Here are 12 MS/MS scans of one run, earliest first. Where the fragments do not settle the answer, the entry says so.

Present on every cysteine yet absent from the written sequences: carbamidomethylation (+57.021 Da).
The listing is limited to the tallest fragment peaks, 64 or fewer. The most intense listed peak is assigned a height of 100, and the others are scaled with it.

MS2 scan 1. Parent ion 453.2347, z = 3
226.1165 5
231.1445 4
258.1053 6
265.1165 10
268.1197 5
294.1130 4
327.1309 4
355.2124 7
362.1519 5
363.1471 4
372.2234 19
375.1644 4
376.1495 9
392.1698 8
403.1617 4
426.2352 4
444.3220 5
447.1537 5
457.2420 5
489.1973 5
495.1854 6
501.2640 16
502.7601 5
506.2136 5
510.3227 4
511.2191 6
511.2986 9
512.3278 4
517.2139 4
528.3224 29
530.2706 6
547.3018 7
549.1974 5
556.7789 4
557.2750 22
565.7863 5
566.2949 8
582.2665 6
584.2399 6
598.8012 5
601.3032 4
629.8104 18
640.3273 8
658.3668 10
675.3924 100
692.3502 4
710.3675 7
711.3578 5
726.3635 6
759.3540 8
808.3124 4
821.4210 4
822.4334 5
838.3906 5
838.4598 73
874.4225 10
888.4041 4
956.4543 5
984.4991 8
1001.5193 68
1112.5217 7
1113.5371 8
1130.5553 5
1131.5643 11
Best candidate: VGAEYYFRPQK
Estimated confidence: 99%
Competing matches: nothing close
Annotation: y3 372.2234, y4 528.3224, y5 675.3924, y6 838.4598, y7 1001.5193, y7^2 501.2640, y8 1130.5553, y8^2 565.7863, y9^2 601.3032, y10^2 629.8104, y4-NH3 511.2986, y5-NH3 658.3668, y6-NH3 821.4210, y7-NH3 984.4991, y8-NH3 1113.5371, y8-H2O^2 556.7789, y8-NH3^2 557.2750, int. PQ 226.1165, int. YY 327.1309

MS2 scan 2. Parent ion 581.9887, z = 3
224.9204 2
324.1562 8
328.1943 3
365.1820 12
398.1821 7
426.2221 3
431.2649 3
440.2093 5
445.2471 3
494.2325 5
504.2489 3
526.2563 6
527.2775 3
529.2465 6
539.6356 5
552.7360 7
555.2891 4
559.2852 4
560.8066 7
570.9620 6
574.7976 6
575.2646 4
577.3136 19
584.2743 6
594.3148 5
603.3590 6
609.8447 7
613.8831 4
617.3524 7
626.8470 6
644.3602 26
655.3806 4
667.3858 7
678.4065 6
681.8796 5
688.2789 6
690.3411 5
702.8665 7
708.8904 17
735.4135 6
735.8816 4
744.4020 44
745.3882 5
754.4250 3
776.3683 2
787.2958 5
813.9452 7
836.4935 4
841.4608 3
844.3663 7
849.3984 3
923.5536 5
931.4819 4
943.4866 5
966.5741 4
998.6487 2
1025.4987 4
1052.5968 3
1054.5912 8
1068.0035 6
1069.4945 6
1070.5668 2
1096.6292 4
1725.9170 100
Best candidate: QKAESLRPQVLEMSK
Estimated confidence: 90%
Competing matches: nothing close
Annotation: y3 365.1820, y4 494.2325, y8 931.4819, y11^2 644.3602, y12^2 708.8904, y13^2 744.4020, b3 328.1943, y9-NH3 1070.5668, y13-NH3^2 735.8816, b4-NH3 440.2093, b5-H2O 526.2563, b10-NH3^2 560.8066, b11-NH3^2 617.3524, b12-NH3^2 681.8796

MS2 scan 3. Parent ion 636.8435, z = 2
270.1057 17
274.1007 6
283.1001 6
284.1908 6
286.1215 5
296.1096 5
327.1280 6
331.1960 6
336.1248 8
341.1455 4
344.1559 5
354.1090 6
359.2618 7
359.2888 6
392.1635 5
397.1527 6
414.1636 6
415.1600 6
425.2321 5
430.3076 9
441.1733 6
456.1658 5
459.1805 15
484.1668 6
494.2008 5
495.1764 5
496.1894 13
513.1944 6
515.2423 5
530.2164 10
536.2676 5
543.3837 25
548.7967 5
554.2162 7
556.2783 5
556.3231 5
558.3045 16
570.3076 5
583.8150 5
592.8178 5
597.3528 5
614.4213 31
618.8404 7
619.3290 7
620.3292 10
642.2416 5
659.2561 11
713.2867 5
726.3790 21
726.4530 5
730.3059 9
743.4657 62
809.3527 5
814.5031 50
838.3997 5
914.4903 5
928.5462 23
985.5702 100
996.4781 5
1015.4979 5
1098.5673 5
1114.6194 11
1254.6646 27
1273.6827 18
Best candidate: ASEGNAEALAVLK
Estimated confidence: 99%
Competing matches: nothing close
Annotation: y3 359.2618, y4 430.3076, y5 543.3837, y6 614.4213, y7 743.4657, y8 814.5031, y9 928.5462, y10 985.5702, y11 1114.6194, b5 459.1805, b6 530.2164, b7 659.2561, b8 730.3059, y7-NH3 726.4530, y11-H2O^2 548.7967, y12-NH3^2 592.8178, b3-H2O 270.1057, b4-H2O 327.1280, b5-H2O 441.1733, b6-NH3 513.1944, b7-NH3 642.2416, b8-NH3 713.2867, b11-NH3 996.4781, int. SEG 274.1007

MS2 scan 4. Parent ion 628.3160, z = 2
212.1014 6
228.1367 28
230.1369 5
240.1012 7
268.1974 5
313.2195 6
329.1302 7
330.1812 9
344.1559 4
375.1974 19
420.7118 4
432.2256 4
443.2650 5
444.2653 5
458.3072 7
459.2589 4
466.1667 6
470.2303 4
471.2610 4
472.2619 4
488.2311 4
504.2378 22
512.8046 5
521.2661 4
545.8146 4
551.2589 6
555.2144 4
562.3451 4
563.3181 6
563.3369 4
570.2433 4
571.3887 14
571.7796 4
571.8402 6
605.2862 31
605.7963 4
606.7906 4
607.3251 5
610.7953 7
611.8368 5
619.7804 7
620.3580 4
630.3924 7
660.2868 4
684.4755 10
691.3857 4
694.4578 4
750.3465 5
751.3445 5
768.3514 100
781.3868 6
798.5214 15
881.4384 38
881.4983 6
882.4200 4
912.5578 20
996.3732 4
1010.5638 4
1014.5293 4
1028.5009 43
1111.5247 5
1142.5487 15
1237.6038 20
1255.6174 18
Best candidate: LNFLYTQNDK
Estimated confidence: 99%
Competing matches: nothing close
Annotation: y4 504.2378, y5 605.2862, y6 768.3514, y7 881.4384, y8 1028.5009, y9 1142.5487, y9^2 571.7796, b2 228.1367, b3 375.1974, y6-H2O 750.3465, b4-NH3 471.2610, int. TQN 344.1559

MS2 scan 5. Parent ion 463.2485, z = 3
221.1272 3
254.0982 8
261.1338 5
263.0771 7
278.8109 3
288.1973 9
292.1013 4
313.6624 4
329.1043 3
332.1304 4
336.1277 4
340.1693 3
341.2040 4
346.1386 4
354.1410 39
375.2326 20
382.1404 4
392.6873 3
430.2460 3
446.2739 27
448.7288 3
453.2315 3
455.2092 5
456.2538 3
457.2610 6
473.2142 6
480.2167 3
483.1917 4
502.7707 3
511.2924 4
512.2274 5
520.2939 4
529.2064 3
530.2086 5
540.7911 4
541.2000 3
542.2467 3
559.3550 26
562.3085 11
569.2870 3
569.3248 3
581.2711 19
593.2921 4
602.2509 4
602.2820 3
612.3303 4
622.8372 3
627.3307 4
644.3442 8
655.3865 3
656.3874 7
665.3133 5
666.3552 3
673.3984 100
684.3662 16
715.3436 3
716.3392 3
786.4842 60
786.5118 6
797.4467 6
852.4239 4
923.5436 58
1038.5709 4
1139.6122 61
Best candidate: TFTDHINIASIR
Estimated confidence: 99%
Competing matches: nothing close
Annotation: y2 288.1973, y3 375.2326, y4 446.2739, y5 559.3550, y6 673.3984, y7 786.4842, y8 923.5436, y9 1038.5709, y10 1139.6122, b5 602.2509, b6 715.3436, y6-H2O 655.3865, a2 221.1272, int. TDH-H2O 336.1277, int. TDH 354.1410, int. DHIN 480.2167

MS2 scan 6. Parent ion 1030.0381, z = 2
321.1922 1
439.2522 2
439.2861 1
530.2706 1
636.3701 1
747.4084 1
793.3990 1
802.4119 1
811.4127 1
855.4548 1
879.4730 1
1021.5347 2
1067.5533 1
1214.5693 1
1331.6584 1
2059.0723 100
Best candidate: IPVEPTIENATFTNVATNK
Estimated confidence: 60%
Competing matches: nothing close
Annotation: y7 747.4084, b4 439.2522, b8 879.4730, y15-NH3^2 802.4119, p-NH3^2 1021.5347, p 2059.0723

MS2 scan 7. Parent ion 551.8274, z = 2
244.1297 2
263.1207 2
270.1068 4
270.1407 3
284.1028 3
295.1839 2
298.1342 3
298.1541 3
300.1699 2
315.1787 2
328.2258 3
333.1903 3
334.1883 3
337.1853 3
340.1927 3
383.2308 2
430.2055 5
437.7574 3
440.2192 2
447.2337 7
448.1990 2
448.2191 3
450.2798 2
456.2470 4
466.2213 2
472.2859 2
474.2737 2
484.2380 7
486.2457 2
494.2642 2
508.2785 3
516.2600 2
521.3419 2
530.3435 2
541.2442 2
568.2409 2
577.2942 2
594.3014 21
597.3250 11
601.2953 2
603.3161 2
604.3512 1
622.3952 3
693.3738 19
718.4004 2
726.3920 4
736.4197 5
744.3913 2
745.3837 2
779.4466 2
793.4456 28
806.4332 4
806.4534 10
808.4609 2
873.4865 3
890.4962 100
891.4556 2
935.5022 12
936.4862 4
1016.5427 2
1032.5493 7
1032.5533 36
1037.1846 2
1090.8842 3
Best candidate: VLPGDTLIFK
Estimated confidence: 90%
Competing matches: nothing close
Annotation: y6 736.4197, y7 793.4456, y8 890.4962, y6-H2O 718.4004, y8-NH3 873.4865, int. PGD 270.1068, int. TLI 328.2258, int. PGDTL 484.2380, int. PGDTLI 597.3250
Apparently also in the isolation window: APEIVFNWK, charge 2, m/z 552.30; its peaks: y2 333.1903, y3 447.2337, y4 594.3014, y5 693.3738, y6 806.4534, y7 935.5022, y8 1032.5493

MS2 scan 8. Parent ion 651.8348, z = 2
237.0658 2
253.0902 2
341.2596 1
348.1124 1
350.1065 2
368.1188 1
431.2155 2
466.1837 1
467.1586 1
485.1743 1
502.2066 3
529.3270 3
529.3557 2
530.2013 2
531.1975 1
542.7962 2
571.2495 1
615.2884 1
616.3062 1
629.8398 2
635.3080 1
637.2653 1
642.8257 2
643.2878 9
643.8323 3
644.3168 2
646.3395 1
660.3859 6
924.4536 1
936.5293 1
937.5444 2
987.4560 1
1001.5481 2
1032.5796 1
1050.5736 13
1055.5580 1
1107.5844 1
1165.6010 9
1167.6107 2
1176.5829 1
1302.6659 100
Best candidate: HDNYLMQLLR
Estimated confidence: 99%
Competing matches: nothing close
Annotation: y4 529.3557, y5 660.3859, y7 936.5293, y8 1050.5736, y9 1165.6010, b2 253.0902, b4 530.2013, b5 643.2878, b3-NH3 350.1065, a4 502.2066, a5 615.2884, p-H2O^2 642.8257, p 1302.6659

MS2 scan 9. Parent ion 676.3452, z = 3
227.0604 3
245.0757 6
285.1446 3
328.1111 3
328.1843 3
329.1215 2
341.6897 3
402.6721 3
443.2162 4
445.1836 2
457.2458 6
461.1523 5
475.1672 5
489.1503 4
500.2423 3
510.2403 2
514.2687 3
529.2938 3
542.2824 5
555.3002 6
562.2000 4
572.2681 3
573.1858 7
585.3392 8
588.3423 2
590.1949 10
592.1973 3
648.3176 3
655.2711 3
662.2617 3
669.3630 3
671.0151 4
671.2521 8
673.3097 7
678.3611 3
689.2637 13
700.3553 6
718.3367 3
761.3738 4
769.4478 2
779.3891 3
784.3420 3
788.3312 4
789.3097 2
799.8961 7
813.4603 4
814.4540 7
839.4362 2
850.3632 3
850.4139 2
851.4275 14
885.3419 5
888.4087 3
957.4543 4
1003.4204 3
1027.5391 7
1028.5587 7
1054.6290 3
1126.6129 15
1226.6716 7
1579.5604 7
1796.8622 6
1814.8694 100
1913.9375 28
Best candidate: IVDTEDEVVDVLDKFYK
Estimated confidence: 99%
Competing matches: nothing close
Annotation: y3 457.2458, y4 585.3392, y5 700.3553, y6 813.4603, y8 1027.5391, y8^2 514.2687, y9 1126.6129, y13^2 799.8961, y14^2 850.4139, y15 1814.8694, y16 1913.9375, y16^2 957.4543, b3 328.1843, b6 673.3097, y9-NH3^2 555.3002, y11-NH3^2 669.3630, y15-H2O 1796.8622, b7-H2O 784.3420, int. ED 245.0757, int. DTED 461.1523, int. TEDE 475.1672

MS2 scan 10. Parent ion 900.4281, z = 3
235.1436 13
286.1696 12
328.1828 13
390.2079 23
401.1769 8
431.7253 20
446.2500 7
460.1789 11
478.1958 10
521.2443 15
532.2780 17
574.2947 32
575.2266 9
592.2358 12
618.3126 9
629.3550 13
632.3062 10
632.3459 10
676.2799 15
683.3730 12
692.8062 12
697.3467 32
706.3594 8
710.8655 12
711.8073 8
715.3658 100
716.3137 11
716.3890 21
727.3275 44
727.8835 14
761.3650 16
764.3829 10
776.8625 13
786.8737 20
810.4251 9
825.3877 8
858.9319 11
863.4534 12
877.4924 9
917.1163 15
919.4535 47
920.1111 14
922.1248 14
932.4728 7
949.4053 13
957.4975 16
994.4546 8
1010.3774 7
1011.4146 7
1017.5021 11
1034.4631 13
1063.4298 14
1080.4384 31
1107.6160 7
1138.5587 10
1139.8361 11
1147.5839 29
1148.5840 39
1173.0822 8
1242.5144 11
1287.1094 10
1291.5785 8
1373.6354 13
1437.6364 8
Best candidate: GTTSMNTNAMAPLYVIDGFPVENTR
Estimated confidence: 90%
Competing matches: nothing close
Annotation: y3 390.2079, y5 618.3126, y6 715.3658, y7^2 431.7253, y8 919.4535, y10 1147.5839, y10^2 574.2947, y14^2 810.4251, b5 478.1958, b6 592.2358, b11 1080.4384, b5-H2O 460.1789, b11-NH3 1063.4298, int. VID 328.1828, int. NTNA 401.1769, y10 13C 1148.5840

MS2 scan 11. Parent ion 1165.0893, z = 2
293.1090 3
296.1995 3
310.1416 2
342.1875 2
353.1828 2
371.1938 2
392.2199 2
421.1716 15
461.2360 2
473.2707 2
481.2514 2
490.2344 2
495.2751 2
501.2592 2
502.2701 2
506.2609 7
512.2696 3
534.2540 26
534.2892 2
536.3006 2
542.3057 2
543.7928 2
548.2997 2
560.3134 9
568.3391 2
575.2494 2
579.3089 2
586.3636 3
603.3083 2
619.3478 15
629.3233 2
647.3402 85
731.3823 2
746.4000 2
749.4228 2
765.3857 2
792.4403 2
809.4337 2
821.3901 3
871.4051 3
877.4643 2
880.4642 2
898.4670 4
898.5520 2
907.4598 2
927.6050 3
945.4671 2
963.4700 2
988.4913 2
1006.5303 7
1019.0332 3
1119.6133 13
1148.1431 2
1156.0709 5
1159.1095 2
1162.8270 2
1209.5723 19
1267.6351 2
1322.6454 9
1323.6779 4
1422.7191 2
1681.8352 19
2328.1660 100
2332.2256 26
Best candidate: YEQLLPYVLPYQNAENAFR isolated at M+1
Estimated confidence: 90%
Competing matches: nothing close
Annotation: y7 821.3901, y10 1209.5723, y11 1322.6454, y14 1681.8352, b2 293.1090, b3 421.1716, b4 534.2540, b5 647.3402, b7 907.4598, b8 1006.5303, b9 1119.6133, y4-NH3 490.2344, b5-H2O 629.3233, a4 506.2609, a5 619.3478, p-NH3^2 1156.0709, p 2328.1660, int. EQL-H2O 353.1828, int. EQL 371.1938, int. LPYQ 502.2701

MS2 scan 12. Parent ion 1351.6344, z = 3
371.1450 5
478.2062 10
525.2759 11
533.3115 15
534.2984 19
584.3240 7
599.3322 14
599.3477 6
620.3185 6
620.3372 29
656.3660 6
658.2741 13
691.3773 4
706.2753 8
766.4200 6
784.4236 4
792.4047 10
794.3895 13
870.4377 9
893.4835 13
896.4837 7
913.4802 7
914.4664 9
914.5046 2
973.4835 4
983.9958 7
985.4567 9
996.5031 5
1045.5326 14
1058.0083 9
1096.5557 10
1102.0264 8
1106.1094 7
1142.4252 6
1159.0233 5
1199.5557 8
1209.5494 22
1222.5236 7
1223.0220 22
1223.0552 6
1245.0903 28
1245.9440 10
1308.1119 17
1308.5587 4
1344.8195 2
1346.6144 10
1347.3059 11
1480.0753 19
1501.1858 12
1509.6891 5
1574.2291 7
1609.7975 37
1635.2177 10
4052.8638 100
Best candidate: GLSIDLGGAFNMDFQATNSFNDQPAGSTTTTTTASGTTVR
Estimated confidence: 90%
Competing matches: nothing close
Annotation: y5 533.3115, y6 620.3372, y7 691.3773, y9 893.4835, y17 1609.7975, y26^2 1308.1119, y31^2 1635.2177, b6 599.3322, b7 656.3660, b9 784.4236, b11 1045.5326, y24-H2O^2 1199.5557, b9-H2O 766.4200, b10-H2O 913.4802, p 4052.8638

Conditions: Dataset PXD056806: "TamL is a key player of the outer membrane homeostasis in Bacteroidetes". Species sampled: Flavobacterium johnsoniae. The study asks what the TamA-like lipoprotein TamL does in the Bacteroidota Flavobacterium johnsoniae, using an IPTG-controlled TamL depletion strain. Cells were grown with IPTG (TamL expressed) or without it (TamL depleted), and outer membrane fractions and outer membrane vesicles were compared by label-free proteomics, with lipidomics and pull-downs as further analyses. Sample details: medium: CYE medium. Cleavage enzyme: trypsin. Instrument: timsTOF Pro.